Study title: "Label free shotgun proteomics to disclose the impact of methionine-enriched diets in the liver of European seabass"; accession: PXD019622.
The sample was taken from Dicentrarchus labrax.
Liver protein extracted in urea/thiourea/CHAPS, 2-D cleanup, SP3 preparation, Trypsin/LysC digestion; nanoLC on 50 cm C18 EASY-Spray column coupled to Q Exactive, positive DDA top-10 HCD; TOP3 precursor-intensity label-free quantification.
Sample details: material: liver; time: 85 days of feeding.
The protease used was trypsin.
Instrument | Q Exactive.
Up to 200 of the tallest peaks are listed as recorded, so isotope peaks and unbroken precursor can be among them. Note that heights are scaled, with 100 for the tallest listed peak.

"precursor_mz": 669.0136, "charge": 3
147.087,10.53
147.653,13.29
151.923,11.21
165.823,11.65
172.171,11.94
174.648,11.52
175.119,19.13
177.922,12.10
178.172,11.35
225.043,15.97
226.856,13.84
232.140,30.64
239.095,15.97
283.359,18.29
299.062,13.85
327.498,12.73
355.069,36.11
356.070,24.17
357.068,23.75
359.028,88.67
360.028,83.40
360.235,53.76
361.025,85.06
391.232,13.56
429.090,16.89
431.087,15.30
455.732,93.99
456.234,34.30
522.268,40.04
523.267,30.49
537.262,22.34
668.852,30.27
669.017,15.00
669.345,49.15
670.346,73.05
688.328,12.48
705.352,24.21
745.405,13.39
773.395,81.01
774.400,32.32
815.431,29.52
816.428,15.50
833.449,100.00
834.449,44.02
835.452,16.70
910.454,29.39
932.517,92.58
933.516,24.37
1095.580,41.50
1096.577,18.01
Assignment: KGQTC[Carbamidomethyl]VVHYVGSLTDGRK
Match probability: 0.90
Runners-up: none
Modifications: carbamidomethylation on C5 | Molecular formula: C85H141N27O27S | Monoisotopic mass: 2004.0211 Da | Mass error: -1.1 ppm | Bond coverage: 5 of 17 | Observed mass: 2004.019 Da
Peak assignments:
360.235,y3
455.732,b8²⁺
456.234,b8²⁺ isotope
537.262,b9²⁺
669.017,precursor³⁺
745.405,a7
773.395,b7
774.400,b7 isotope
815.431,y8-H2O
816.428,y8-H2O isotope
833.449,y8
834.449,y8 isotope
835.452,y8 2nd isotope
910.454,b8
932.517,y9
933.516,y9 isotope
1095.580,y10
1096.577,y10 isotope